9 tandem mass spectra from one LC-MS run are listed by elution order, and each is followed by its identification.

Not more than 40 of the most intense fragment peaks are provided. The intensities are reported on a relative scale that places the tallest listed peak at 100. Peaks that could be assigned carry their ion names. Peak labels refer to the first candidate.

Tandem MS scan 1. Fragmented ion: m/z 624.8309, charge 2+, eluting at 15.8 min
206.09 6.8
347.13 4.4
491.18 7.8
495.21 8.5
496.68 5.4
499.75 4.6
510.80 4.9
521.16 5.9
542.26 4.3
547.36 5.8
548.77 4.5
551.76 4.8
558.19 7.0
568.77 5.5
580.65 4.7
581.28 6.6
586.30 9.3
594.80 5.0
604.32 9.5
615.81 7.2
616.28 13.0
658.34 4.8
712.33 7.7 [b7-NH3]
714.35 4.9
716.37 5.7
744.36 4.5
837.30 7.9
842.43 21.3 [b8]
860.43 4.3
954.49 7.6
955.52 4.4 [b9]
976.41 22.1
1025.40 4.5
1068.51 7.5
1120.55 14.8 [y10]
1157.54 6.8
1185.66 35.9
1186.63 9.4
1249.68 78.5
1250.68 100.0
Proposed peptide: KETNNAAIIM[Oxidation]K
Match probability: 0.90
Other candidates: none
Calculated monoisotopic mass: 1247.6544 Da
Protein match: Glia maturation factor beta (GMFB, P60983)
Neutral mass: 1247.647 Da
Order not shown by the fragments: E2-I8, M10-K11

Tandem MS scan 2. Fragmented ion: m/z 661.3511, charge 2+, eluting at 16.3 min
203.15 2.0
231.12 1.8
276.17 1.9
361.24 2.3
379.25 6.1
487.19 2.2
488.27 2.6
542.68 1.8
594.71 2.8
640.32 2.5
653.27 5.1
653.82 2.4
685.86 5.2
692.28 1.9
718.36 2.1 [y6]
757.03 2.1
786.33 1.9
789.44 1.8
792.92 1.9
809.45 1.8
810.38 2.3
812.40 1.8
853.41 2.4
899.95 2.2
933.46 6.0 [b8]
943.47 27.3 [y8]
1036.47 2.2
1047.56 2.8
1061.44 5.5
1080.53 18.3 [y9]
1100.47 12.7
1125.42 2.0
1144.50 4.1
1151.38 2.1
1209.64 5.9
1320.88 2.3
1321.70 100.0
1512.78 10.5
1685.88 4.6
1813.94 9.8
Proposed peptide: LKHPQAEEIEK
Match probability: 0.90
Other candidates: none
Calculated monoisotopic mass: 1320.7038 Da
Protein match: Envoplakin (EVPL, Q92817)
Neutral mass: 1320.688 Da
Order not shown by the fragments: L1-K2, P4-Q5, A6-E8, I9-K11

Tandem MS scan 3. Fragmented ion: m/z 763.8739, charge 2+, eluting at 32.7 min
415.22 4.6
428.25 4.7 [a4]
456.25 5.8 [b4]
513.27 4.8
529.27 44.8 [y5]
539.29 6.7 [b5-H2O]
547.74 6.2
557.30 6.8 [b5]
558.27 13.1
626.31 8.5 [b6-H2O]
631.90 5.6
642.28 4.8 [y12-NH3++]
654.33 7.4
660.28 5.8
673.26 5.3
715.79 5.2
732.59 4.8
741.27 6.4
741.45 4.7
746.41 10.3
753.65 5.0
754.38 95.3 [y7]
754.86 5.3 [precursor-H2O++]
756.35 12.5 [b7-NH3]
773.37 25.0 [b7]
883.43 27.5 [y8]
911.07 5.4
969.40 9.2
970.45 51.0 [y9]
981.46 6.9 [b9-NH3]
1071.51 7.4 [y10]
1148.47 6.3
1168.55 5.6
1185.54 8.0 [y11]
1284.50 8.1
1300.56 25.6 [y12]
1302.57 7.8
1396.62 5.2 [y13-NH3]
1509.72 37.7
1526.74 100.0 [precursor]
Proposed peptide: ILDNTSEPQPGEAR
Match probability: 0.99
Other candidates: none
Calculated monoisotopic mass: 1525.7372 Da
Protein match: Carnitine O-palmitoyltransferase 1, liver isoform (CPT1A, P50416)
Neutral mass: 1525.733 Da
Order not shown by the fragments: P8-Q9, P10-R14

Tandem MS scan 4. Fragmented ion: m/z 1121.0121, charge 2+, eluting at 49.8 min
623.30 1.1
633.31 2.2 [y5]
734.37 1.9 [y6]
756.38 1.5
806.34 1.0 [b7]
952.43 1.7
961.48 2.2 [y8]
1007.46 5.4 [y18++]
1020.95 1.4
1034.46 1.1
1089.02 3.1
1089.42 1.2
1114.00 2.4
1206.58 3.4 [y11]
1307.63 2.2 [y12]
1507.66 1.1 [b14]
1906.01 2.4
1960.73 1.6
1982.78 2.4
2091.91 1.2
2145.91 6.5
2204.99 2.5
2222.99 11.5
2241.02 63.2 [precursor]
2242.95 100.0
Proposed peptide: NISQDM[Oxidation]TQTSGTNLTSEELR
Match probability: 0.90
Other candidates: none
Calculated monoisotopic mass: 2240.0227 Da
Protein match: Ataxin-3 (ATXN3, P54252)
Neutral mass: 2240.010 Da
Order not shown by the fragments: N1-I2, S3-T7, S10-T12, N13-L14, S16-R20

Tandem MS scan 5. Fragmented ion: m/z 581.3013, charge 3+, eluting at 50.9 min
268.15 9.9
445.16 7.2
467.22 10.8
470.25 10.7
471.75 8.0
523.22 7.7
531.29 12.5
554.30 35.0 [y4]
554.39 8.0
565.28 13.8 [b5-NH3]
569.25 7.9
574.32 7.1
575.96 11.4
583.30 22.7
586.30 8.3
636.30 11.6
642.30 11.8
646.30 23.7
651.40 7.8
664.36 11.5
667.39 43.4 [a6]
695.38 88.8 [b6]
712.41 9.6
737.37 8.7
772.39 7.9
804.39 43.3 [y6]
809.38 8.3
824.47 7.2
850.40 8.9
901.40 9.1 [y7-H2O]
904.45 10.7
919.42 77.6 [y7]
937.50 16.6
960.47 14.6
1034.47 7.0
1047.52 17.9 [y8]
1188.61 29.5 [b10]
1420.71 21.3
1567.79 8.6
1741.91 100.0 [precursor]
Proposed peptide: QRPAEIKDYSPYFK
Match probability: 0.90
Other candidates: none
Calculated monoisotopic mass: 1740.8835 Da
Protein match: Keratin, type I cytoskeletal 14 (KRT14, P02533)
Neutral mass: 1740.882 Da
Order not shown by the fragments: Q1-I6, Y9-S10, P11-K14

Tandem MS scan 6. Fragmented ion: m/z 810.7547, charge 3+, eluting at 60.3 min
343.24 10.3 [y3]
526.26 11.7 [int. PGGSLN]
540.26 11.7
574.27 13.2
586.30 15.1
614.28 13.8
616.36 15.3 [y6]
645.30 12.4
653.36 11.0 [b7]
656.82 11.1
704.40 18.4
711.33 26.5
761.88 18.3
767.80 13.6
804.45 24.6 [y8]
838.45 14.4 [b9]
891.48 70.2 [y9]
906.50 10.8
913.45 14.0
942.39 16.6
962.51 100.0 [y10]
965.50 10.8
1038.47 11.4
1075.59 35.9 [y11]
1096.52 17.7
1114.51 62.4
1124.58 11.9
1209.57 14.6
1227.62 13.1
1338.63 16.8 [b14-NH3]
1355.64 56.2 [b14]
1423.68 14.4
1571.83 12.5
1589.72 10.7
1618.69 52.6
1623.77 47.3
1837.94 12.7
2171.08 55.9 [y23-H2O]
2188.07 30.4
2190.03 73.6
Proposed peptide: LQPGGSLNANTSNTIASTSATTPVK
Match probability: 0.90
Other candidates: none
Calculated monoisotopic mass: 2429.2398 Da
Protein match: Sciellin (SCEL, O95171)
Neutral mass: 2429.242 Da
Order not shown by the fragments: L1-L7, N8-A9, N10-T14, T18-S19, A20-T22, P23-K25

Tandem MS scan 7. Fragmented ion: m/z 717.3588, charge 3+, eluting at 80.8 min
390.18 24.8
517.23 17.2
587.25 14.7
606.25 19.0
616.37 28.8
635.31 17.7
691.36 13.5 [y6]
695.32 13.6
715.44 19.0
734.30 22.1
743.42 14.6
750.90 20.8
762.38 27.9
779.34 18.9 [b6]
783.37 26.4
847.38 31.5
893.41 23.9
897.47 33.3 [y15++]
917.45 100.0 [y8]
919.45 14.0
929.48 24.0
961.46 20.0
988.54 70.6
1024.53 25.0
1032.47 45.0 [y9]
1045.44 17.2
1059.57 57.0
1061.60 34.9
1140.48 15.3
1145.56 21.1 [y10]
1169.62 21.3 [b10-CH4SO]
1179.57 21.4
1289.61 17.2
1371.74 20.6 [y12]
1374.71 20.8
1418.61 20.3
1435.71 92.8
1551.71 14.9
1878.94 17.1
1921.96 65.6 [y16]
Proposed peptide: VEQM[Oxidation]FQILLDPEEKGTEK
Match probability: 0.90
Other candidates: none
Calculated monoisotopic mass: 2149.0613 Da
Protein match: Protein unc-45 homolog A (UNC45A, Q9H3U1)
Neutral mass: 2149.055 Da
Order not shown by the fragments: V1-E2, M4-Q6, P11-E12, E13-K18

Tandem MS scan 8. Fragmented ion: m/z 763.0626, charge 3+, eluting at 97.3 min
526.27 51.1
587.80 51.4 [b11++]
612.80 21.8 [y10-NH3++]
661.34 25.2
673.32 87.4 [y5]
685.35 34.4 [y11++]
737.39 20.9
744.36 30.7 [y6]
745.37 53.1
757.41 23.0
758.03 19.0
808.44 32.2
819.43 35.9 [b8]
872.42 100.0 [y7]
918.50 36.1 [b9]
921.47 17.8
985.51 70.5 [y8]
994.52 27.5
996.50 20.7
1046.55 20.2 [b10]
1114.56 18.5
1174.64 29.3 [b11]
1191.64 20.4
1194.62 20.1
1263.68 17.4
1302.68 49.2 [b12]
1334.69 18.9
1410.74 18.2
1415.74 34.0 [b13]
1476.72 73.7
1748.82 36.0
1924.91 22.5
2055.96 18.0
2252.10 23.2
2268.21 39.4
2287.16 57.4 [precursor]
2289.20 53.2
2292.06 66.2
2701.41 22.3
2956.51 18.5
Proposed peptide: KFANSLTGVQQQLQAFSTYR
Match probability: 0.90
Other candidates: none
Calculated monoisotopic mass: 2286.1757 Da
Protein match: Spectrin beta chain, erythrocytic (SPTB, P11277)
Neutral mass: 2286.166 Da
Order not shown by the fragments: K1-G8, F16-R20

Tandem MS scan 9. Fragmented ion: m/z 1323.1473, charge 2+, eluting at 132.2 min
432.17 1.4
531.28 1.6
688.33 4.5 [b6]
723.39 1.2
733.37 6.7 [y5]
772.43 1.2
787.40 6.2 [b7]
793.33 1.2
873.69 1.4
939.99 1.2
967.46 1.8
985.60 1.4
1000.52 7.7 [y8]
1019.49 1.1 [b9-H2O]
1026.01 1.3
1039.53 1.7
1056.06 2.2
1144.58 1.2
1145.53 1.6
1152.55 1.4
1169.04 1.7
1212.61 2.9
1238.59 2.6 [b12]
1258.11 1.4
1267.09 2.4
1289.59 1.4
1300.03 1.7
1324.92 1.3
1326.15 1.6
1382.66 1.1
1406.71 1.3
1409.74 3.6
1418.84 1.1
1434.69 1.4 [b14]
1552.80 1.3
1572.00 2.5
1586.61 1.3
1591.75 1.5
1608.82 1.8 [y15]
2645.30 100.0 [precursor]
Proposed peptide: GQM[Oxidation]LLEVSYGGSPVPNPGIFFTYR
Match probability: 0.90
Other candidates: none
Calculated monoisotopic mass: 2644.2996 Da
Protein match: Plexin-B2 (PLXNB2, O15031)
Neutral mass: 2644.280 Da
Order not shown by the fragments: G1-E6, S8-Y9, G10-S12, P13-V14, P15-N16, P17-I19, F20-R24

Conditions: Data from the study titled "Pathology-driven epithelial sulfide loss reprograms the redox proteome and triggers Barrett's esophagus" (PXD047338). Species: Homo sapiens. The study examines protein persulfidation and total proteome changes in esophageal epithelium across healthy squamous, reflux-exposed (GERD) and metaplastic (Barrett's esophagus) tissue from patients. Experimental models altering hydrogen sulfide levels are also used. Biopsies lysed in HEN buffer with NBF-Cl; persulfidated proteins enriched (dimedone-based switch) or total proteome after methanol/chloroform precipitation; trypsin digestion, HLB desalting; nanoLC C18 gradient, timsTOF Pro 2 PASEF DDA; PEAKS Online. Proteolysis was carried out with trypsin. The experiment used timsTOF Pro 2 as its mass spectrometer.